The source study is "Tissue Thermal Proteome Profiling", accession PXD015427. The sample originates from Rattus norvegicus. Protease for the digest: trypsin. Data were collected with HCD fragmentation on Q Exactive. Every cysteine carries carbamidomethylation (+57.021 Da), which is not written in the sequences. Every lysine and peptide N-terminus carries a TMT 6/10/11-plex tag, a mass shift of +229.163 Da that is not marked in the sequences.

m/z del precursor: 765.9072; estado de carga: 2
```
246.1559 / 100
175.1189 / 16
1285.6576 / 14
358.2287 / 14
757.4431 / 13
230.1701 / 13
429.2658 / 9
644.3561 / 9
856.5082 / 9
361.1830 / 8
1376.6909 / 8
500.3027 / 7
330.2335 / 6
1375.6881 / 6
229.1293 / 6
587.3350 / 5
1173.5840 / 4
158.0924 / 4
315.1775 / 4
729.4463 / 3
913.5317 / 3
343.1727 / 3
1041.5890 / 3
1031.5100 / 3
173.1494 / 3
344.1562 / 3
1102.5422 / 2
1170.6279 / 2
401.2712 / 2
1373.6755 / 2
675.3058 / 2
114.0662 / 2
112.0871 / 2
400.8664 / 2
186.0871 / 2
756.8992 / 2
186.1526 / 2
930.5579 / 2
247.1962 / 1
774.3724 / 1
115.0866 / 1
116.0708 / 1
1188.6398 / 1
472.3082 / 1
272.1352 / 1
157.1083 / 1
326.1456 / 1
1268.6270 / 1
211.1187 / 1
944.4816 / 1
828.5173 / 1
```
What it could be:
#1 QAASGLVGQEN(+0.98)AR	99%
Modifications: deamidation on N11 | Molecular formula: C60[13C]4H108N19[15N]O23 | Matched intensity: 88% | Species: Rattus norvegicus | Stretches of unproven order: none
Annotation:
246.1559: y2
175.1189: y1
1285.6576: b11
358.2287: b1
757.4431: b6
230.1701: whole tag
429.2658: b2
644.3561: b5
856.5082: b7
361.1830: y3
500.3027: b3
330.2335: a1
229.1293: y2-NH3
587.3350: b4
1173.5840: y12
158.0924: y1-NH3
729.4463: a6
913.5317: b8
343.1727: y3-H2O
1041.5890: b9
1031.5100: y10
344.1562: y3-NH3
1102.5422: y11
1170.6279: b10
401.2712: a2
675.3058: y6
112.0871: imm R-NH3
186.0871: GQ internal
756.8992: precursor-H2O^2
774.3724: y7
472.3082: a3
157.1083: y1-H2O
1268.6270: b11-NH3
944.4816: y9
828.5173: a7